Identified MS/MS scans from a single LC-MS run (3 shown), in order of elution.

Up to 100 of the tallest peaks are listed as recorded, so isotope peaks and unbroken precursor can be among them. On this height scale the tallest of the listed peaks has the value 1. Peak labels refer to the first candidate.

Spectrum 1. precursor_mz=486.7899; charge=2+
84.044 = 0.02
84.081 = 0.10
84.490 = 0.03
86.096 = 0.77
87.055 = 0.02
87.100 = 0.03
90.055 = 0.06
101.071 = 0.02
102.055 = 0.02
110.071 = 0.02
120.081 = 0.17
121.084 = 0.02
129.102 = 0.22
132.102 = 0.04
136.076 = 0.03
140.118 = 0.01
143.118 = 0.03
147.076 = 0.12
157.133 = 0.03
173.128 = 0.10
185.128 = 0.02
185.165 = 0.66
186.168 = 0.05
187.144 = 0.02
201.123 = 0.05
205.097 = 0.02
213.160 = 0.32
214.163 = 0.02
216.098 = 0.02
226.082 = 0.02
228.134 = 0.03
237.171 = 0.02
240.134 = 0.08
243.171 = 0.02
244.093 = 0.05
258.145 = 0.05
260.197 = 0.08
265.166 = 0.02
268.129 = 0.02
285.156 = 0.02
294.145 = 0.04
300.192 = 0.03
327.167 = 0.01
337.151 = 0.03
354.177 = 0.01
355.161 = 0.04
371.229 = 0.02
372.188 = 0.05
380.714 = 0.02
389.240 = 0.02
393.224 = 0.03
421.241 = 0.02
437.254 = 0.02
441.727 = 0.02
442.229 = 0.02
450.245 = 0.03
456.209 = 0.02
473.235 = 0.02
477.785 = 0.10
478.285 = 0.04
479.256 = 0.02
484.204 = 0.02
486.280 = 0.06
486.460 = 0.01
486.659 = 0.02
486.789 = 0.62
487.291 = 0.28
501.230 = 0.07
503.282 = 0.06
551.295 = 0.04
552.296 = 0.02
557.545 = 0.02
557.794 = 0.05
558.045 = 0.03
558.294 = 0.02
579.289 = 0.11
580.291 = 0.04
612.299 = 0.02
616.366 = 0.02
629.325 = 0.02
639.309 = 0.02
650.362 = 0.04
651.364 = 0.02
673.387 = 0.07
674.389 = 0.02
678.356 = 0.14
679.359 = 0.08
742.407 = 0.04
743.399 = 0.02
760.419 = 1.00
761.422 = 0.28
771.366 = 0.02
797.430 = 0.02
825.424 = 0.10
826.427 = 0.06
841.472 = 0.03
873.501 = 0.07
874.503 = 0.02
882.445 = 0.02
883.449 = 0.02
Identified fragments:
  132.102 y(1)
  260.197 y(2)
  389.240 y(3)
  503.282 y(4)
  616.366 y(5)
  673.387 y(6)
  760.419 y(7)
  380.714 y(7)++
  873.501 y(8)
  437.254 y(8)++
  213.160 b(2)
  300.192 b(3)
  841.472 b(8)
  421.241 b(8)++
  243.171 y(2)-NH3
  371.229 y(3)-H2O
  742.407 y(7)-H2O
  743.399 y(7)-NH3
  185.165 a(2)
  477.785 precursor-H2O++
  486.789 precursor++
  173.128 int IS-CO
  201.123 int IS
  216.098 int NE-CO
  226.082 int NE-H2O
  228.134 int IN
  240.134 int EK-H2O
  244.093 int NE
  258.145 int EK
  285.156 int GIN
  354.177 int NEK-H2O
  372.188 int NEK
  84.044 E-H2O immonium
  84.081 K-NH3 immonium
  86.096 L/I immonium
  87.055 N immonium
  102.055 E immonium
  87.100 L/I immonium isotope
  186.168 a(2) isotope
  214.163 b(2) isotope
  478.285 precursor-H2O++ isotope
  487.291 precursor++ isotope
  674.389 y(6) isotope
  761.422 y(7) isotope
  874.503 y(8) isotope
Peptide candidates:
- VISGINEKL (prob. 0.99)
Molecular formula: C43H77N11O14 | Taxon: Homo sapiens | Stretches of unproven order: none

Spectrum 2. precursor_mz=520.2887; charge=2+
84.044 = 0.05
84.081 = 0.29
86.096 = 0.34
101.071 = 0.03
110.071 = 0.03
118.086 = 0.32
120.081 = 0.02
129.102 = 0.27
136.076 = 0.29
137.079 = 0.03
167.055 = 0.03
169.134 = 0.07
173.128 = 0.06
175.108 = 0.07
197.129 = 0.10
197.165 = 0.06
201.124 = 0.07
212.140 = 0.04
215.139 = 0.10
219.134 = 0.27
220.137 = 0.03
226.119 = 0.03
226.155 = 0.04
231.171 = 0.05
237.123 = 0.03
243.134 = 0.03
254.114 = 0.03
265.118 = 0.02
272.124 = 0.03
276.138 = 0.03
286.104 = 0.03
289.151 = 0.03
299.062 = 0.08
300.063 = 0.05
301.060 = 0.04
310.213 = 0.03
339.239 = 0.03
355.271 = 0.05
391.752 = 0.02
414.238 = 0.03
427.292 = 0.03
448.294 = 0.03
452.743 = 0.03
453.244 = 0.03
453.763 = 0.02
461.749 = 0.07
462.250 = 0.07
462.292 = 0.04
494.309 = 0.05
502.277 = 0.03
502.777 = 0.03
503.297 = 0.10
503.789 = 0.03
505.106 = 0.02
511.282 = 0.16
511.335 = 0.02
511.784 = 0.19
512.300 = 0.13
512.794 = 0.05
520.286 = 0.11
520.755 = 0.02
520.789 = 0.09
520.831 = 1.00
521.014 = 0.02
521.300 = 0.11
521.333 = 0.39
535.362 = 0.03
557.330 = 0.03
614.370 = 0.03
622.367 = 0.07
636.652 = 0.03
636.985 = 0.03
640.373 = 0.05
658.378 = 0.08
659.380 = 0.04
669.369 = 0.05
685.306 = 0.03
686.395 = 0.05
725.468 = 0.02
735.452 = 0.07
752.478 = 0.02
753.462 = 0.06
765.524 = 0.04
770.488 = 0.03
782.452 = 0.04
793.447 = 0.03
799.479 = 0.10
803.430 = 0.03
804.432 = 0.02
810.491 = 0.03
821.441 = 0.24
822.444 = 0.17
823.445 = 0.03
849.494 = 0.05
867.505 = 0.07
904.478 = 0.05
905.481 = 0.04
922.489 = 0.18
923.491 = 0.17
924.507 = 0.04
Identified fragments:
  118.086 y(1)
  219.134 y(2)
  685.306 y(6)
  355.271 b(3)
  557.330 b(5)
  658.378 b(6)
  821.441 b(7)
  922.489 b(8)
  461.749 b(8)++
  201.124 y(2)-H2O
  640.373 b(6)-H2O
  803.430 b(7)-H2O
  904.478 b(8)-H2O
  452.743 b(8)-H2O++
  793.447 a(7)
  511.282 precursor-H2O++
  520.286 precursor++
  237.123 int TY-CO
  265.118 int TY
  84.081 K-NH3 immonium
  86.096 L/I immonium
  136.076 Y immonium
  137.079 Y immonium isotope
  220.137 y(2) isotope
  453.244 b(8)-H2O++ isotope
  462.250 b(8)++ isotope
  511.784 precursor-H2O++ isotope
  520.789 precursor++ isotope
  659.380 b(6) isotope
  804.432 b(7)-H2O isotope
  822.444 b(7) isotope
  823.445 b(7) 2nd isotope
  905.481 b(8)-H2O isotope
  923.491 b(8) isotope
Peptide candidates:
- KILSDTYTV (prob. 0.99)
Molecular formula: C47H78N10O16 | Taxon: Homo sapiens | Stretches of unproven order: K1-L3, S4-D5

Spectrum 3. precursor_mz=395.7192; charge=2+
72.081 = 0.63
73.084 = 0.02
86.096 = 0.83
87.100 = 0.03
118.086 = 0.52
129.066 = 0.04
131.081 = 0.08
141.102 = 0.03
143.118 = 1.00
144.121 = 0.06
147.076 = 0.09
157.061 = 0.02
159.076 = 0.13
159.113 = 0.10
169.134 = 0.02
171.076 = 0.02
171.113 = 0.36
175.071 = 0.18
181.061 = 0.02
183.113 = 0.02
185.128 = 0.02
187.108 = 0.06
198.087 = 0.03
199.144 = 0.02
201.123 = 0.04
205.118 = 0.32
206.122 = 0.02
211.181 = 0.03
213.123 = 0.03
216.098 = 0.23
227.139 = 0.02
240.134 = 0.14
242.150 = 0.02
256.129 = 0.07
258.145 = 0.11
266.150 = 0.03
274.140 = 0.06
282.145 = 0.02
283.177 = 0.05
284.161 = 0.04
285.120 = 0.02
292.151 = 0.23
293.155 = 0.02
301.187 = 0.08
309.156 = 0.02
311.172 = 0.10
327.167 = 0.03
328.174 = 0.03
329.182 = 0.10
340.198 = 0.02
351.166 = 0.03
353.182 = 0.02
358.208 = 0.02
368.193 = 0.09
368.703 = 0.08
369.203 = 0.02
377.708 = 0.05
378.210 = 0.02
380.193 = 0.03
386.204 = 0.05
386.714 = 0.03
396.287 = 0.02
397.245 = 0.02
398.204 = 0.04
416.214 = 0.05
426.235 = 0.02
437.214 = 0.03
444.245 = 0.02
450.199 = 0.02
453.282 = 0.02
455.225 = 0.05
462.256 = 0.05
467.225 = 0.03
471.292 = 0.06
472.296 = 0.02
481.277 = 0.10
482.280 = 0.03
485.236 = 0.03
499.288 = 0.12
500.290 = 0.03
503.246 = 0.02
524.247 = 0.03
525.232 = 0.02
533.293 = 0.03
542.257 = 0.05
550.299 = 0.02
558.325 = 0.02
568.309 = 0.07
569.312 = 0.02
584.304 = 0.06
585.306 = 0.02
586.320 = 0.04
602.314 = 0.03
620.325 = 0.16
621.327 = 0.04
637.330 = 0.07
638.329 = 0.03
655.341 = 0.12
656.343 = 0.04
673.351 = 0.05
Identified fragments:
  118.086 y(1)
  205.118 y(2)
  292.151 y(3)
  462.256 y(5)
  533.293 y(6)
  620.325 y(7)
  171.113 b(2)
  258.145 b(3)
  329.182 b(4)
  386.204 b(5)
  499.288 b(6)
  586.320 b(7)
  673.351 b(8)
  187.108 y(2)-H2O
  274.140 y(3)-H2O
  444.245 y(5)-H2O
  602.314 y(7)-H2O
  240.134 b(3)-H2O
  311.172 b(4)-H2O
  368.193 b(5)-H2O
  481.277 b(6)-H2O
  568.309 b(7)-H2O
  655.341 b(8)-H2O
  143.118 a(2)
  301.187 a(4)
  358.208 a(5)
  471.292 a(6)
  558.325 a(7)
  386.714 precursor-H2O++
  129.066 int AG
  131.081 int SA-CO
  147.076 int SS-CO
  157.061 int SS-H2O
  159.076 int SA
  175.071 int SS
  183.113 int LS-H2O
  198.087 int SAG-H2O
  201.123 int LS
  216.098 int SAG
  242.150 int AGL
  72.081 V immonium
  86.096 L/I immonium
  73.084 V immonium isotope
  87.100 L/I immonium isotope
  144.121 a(2) isotope
  206.122 y(2) isotope
  293.155 y(3) isotope
  472.296 a(6) isotope
  482.280 b(6)-H2O isotope
  500.290 b(6) isotope
  569.312 b(7)-H2O isotope
  621.327 y(7) isotope
  656.343 b(8)-H2O isotope
Peptide candidates:
- GLSAGLSSV (prob. 0.99)
Molecular formula: C33H59N9O13 | Taxon: Homo sapiens | Stretches of unproven order: G1-L2

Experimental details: Sample origin: Homo sapiens. Sample details: run type: fraction series; strain: SK-N-MC expressing HLA-A*02:01; material: cells; health: Ewing sarcoma; treatment: interferon gamma; dose: 100 IU/mL; time: 24 h; extract: HLA class I peptides (bb7.2 immunoprecipitation); fraction: 7. Enzyme field: none; sample not digested. Note that the data were acquired on Orbitrap Fusion with HCD fragmentation.